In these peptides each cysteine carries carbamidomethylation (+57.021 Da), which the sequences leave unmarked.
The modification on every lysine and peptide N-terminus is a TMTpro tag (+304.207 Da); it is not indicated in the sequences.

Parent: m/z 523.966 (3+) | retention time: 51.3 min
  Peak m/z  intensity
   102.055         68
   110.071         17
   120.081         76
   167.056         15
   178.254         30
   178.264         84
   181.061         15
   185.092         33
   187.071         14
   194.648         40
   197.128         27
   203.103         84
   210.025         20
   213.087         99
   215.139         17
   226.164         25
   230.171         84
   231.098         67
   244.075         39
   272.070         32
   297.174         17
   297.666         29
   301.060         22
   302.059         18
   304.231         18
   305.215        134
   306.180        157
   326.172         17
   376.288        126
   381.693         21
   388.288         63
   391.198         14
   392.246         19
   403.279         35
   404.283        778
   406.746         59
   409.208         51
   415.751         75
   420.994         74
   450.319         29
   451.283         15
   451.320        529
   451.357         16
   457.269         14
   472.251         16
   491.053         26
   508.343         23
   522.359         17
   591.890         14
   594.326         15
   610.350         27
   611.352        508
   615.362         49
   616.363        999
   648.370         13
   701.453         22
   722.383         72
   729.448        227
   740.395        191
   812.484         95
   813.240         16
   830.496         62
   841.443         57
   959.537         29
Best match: VPDITECK
Confidence in the match: 0.99
Elemental formula: C56[13C]14H118N12[15N]4O21S; Monoisotopic mass: 1568.8729 Da; Species: Mus musculus
Assigned peaks: 451.32 -> y1; 226.16 -> y1++; 611.35 -> y2; 306.18 -> y2++; 740.40 -> y3; 841.44 -> y4; 404.28 -> b1; 616.36 -> b3; 729.45 -> b4; 830.50 -> b5; 959.54 -> b6; 594.33 -> y2-NH3; 297.67 -> y2-NH3++; 722.38 -> y3-H2O; 812.48 -> b5-H2O; 376.29 -> a1; 701.45 -> a4; 185.09 -> PD-CO internal; 197.13 -> IT-H2O internal; 203.10 -> TE-CO internal; 213.09 -> PD internal; 215.14 -> IT internal; 231.10 -> TE internal; 326.17 -> PDI internal; 102.06 -> imm(E); 305.22 -> cleaved tag

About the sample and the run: The sample is from Mus musculus. Recorded for this sample: material: heart. For digestion, trypsin was used. Acquisition details: instrument Orbitrap Fusion Lumos, fragmentation HCD.